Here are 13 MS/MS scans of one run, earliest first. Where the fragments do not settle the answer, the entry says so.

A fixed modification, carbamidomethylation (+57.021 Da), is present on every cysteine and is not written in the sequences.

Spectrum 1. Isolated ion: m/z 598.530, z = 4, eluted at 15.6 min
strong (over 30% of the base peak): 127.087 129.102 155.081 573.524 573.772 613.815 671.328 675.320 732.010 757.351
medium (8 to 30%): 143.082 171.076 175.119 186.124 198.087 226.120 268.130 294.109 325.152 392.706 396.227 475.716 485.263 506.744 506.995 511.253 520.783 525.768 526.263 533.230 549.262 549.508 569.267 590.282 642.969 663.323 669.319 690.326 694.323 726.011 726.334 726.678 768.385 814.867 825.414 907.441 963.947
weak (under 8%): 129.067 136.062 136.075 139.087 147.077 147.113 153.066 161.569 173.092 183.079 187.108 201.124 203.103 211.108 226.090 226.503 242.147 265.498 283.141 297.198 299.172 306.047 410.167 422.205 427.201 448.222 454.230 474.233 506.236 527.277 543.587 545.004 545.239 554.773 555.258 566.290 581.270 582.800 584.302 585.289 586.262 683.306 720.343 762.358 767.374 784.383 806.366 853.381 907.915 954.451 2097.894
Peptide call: unknown

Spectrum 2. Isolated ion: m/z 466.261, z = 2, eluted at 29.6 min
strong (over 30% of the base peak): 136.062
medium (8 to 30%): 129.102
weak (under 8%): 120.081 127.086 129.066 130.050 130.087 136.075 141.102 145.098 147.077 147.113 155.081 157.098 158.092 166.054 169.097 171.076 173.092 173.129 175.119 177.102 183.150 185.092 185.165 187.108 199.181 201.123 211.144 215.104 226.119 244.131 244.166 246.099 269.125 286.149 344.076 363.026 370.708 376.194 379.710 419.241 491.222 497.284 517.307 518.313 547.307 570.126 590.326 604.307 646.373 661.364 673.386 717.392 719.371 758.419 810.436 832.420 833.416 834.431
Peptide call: EAAILEASK (confidence 30%)
Matched peaks: y1 147.11; y5 547.31; y1-H2O 129.10; y1-NH3 130.09; a2 173.09; a3 244.13

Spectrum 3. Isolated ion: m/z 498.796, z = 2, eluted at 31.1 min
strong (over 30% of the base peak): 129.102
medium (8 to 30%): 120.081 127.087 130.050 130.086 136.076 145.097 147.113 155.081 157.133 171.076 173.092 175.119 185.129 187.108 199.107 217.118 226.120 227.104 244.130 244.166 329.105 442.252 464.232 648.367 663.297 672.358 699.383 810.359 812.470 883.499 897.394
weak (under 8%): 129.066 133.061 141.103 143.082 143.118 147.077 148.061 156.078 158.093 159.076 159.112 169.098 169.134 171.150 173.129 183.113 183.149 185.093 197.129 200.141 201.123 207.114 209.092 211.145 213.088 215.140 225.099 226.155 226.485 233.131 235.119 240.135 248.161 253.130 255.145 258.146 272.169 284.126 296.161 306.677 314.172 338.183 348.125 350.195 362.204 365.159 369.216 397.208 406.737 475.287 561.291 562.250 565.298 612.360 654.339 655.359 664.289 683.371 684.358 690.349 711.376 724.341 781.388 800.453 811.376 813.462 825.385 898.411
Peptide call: IALSHLSGAK (confidence 95%)
Chemical formula: C44H77N13O13; Calculated monoisotopic mass: 995.5764 Da
Matched peaks: y1 147.11; y4 362.20; y5 475.29; y6²⁺ 306.68; y7 699.38; y7²⁺ 350.20; y8 812.47; y8²⁺ 406.74; y9 883.50; y9²⁺ 442.25; b2 185.13; y1-H2O 129.10; y1-NH3 130.09; y2-H2O 200.14; y2-NH3 201.12; y3-NH3 258.15; a2 157.13

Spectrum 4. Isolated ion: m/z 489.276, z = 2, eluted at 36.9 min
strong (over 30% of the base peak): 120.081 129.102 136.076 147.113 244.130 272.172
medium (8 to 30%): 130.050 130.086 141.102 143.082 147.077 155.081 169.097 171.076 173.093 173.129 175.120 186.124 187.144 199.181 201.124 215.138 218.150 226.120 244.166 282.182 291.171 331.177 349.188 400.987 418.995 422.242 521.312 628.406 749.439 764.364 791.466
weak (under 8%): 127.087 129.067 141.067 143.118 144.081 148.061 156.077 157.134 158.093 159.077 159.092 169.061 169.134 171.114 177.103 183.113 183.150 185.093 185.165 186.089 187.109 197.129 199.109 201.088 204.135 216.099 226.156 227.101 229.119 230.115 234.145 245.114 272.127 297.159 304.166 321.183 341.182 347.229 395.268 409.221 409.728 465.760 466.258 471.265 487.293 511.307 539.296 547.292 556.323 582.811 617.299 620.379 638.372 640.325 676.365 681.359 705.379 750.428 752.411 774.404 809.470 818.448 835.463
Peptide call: AANTVVGFAK (confidence 90%)
Chemical formula: C44H72N12O13; Calculated monoisotopic mass: 976.5342 Da
Matched peaks: y1 147.11; y2 218.15; y4 422.24; y5 521.31; y6 620.38; y8 835.46; b2 143.08; y1-H2O 129.10; y1-NH3 130.09; y2-NH3 201.12; y8-NH3 818.45; y8-NH3²⁺ 409.73; immonium F 120.08

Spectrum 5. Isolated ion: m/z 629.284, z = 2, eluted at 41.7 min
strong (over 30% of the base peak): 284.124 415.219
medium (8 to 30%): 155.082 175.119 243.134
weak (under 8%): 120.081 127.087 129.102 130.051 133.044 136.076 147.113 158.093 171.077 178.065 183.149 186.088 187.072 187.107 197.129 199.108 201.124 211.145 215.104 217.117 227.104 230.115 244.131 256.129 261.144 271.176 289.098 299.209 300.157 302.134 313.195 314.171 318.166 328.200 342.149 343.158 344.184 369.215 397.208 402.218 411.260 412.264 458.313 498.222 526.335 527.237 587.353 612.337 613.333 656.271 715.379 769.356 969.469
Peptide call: CQSLIEGCYK (confidence 65%)
Matched peaks: y1 147.11; y4 527.24; y5 656.27; y6 769.36; y8 969.47; b2 289.10; y1-H2O 129.10; a1 133.04; immonium Y 136.08

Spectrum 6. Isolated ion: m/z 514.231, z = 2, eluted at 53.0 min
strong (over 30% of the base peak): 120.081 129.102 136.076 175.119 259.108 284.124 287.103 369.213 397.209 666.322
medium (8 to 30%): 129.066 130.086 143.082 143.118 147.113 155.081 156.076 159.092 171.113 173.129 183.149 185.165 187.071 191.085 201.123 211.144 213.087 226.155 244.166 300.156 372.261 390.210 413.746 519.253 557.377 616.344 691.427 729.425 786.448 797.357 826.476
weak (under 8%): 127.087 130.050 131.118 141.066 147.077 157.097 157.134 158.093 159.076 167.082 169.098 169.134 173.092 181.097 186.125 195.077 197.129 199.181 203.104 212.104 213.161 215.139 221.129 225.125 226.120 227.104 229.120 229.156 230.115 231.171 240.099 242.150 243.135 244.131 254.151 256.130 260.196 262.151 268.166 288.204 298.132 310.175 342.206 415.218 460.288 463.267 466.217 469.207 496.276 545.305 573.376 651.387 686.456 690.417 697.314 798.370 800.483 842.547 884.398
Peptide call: [Acetyl]-TSMFEQSR (confidence 99%)
Chemical formula: C42H66N12O16S; Calculated monoisotopic mass: 1026.4440 Da
Matched peaks: y1 175.12; y2 262.15; y3 390.21; y4 519.25; y5 666.32; y6 797.36; y7 884.40; y1-NH3 158.09; b2-H2O 213.09; a2 203.10; immonium F 120.08

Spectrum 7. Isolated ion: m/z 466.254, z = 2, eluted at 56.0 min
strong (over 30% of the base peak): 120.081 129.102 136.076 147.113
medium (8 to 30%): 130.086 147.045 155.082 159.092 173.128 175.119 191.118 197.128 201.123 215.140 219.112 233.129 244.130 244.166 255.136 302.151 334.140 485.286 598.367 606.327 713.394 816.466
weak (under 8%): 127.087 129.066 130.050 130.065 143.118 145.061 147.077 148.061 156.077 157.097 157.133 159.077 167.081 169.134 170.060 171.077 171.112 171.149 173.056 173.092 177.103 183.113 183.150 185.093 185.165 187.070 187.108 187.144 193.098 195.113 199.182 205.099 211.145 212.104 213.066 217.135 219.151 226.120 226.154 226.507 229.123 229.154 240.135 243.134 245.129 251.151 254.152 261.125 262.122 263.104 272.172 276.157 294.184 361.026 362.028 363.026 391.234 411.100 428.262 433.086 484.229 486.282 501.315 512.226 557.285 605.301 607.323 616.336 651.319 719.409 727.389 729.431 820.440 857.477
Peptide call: AFDLGPVGR (confidence 80%)
Matched peaks: y1 175.12; y4 428.26; y5 485.29; y6 598.37; y7 713.39; b2 219.11; b3 334.14; a2 191.12; internal GPV 254.15; immonium F 120.08

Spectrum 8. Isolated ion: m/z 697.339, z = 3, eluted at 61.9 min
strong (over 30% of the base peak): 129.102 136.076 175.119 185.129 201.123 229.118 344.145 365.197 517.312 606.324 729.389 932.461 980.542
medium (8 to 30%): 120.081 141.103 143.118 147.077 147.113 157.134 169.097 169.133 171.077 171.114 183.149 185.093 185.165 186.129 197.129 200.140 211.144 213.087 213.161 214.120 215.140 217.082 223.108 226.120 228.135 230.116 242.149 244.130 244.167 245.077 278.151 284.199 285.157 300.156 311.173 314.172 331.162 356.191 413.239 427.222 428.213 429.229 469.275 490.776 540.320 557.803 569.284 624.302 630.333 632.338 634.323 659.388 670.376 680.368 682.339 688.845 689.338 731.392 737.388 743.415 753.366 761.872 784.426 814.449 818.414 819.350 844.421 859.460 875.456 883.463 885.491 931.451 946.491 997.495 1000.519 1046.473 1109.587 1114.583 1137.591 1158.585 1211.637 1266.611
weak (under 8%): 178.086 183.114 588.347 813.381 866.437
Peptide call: YSTQMHAINLSDPDTLQR (confidence 98%)
Chemical formula: C88H140N26O31S; Calculated monoisotopic mass: 2088.9899 Da
Matched peaks: y1 175.12; y4 517.31; y5 632.34; y6 729.39; y6²⁺ 365.20; y7 844.42; y8 931.45; y10 1158.59; b7 819.35; b9 1046.47; y6-H2O²⁺ 356.19; a2 223.11; internal PDTL 427.22; immonium Y 136.08
Apparently also in the isolation window: VEDIIQQEHDAALGNGGLGR/3 at m/z 698.02, with b2 229.12; b3 344.15; y7 630.33; y8 743.42; y10 885.49; y11 1000.52

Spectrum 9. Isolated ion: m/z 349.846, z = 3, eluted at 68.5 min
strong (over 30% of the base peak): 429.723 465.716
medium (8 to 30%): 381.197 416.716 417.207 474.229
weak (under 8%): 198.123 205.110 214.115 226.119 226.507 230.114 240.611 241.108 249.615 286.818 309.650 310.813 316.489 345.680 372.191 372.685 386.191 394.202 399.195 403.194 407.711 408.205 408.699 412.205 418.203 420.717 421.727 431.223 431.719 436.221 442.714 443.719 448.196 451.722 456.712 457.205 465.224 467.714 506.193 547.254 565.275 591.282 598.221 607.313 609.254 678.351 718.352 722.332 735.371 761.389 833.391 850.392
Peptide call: no peptide assigned

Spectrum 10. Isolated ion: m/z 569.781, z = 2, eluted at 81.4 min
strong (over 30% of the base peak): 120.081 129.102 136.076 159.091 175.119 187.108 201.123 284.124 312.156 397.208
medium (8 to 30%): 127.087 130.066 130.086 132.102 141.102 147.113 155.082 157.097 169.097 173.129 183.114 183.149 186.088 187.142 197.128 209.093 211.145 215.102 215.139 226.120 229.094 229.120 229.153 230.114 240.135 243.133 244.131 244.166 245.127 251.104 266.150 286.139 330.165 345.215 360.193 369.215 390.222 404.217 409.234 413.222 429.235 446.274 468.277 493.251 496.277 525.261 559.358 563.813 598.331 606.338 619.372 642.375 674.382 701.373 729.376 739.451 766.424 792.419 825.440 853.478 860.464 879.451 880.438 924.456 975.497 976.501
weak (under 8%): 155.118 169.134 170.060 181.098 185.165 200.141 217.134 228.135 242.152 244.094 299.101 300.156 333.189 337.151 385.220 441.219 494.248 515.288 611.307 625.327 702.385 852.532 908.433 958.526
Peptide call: YDWDLLASR (confidence 90%)
Chemical formula: C52H75N13O16; Calculated monoisotopic mass: 1137.5455 Da
Matched peaks: y1 175.12; y3 333.19; y4 446.27; y5 559.36; y6 674.38; y7 860.46; y8 975.50; y2-NH3 245.13; a2 251.10; immonium Y 136.08; immonium W 159.09; y8 isotope 976.50

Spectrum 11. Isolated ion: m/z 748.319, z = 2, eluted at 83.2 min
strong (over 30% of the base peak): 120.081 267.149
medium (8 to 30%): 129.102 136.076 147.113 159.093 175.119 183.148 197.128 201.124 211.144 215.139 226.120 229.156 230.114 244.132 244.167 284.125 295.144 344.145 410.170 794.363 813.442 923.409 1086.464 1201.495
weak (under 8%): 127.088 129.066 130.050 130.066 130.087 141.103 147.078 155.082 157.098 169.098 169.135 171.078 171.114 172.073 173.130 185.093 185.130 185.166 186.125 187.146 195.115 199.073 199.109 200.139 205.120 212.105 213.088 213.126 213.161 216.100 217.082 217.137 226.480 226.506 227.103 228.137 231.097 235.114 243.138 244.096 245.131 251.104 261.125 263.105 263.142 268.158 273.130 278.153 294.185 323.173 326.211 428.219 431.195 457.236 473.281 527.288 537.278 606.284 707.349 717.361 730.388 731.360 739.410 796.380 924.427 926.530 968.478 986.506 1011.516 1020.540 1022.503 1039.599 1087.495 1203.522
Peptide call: FFDYESTWMNR (confidence 85%)
Chemical formula: C69H90N16O20S; Calculated monoisotopic mass: 1494.6238 Da
Matched peaks: y1 175.12; y4 606.28; y6 794.36; y7 923.41; y8 1086.46; y9 1201.50; b2 295.14; b3 410.17; a2 267.15; immonium F 120.08; immonium Y 136.08; immonium W 159.09

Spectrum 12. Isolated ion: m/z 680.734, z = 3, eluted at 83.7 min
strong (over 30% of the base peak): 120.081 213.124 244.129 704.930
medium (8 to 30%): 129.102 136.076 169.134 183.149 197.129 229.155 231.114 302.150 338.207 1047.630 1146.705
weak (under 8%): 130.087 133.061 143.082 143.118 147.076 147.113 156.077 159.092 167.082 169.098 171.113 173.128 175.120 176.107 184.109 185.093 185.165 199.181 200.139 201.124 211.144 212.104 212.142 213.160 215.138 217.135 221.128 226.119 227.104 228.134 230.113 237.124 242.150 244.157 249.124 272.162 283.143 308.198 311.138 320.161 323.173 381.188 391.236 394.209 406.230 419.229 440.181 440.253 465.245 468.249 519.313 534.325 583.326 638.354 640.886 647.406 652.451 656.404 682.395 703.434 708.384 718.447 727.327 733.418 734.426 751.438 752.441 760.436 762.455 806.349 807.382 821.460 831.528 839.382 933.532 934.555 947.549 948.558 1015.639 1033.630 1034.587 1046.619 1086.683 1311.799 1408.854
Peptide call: FTAVVNPPQAAILAIGTTKK (confidence 99%)
Chemical formula: C94H158N24O26; Calculated monoisotopic mass: 2039.1779 Da; From protein: Acetyltransferase component of pyruvate dehydrogenase complex (LAT1, A0ABP0B9N1)
Matched peaks: y1 147.11; y5 534.33; y6 647.41; y7 718.45; y8 831.53; y11 1086.68; y13 1311.80; y13²⁺ 656.40; y14 1408.85; y14²⁺ 704.93; b2 249.12; b3 320.16; b4 419.23; b19²⁺ 947.55; y1-H2O 129.10; y1-NH3 130.09; b2-H2O 231.11; b3-H2O 302.15; a2 221.13; a4 391.24; internal AIG 242.15; internal TAV 272.16; internal PPQ 323.17; internal PPQA 394.21; internal PPQAA 465.25; immonium F 120.08

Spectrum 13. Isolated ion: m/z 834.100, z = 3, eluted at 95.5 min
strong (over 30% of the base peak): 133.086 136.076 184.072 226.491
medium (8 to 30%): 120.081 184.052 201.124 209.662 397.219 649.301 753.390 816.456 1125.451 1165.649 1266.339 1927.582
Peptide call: unknown

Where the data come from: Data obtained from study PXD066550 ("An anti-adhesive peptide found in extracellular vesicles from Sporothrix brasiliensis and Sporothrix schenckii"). This one is from Sporothrix sp. Digestion protease: trypsin. Run on Orbitrap Exploris 480, fragmented with HCD.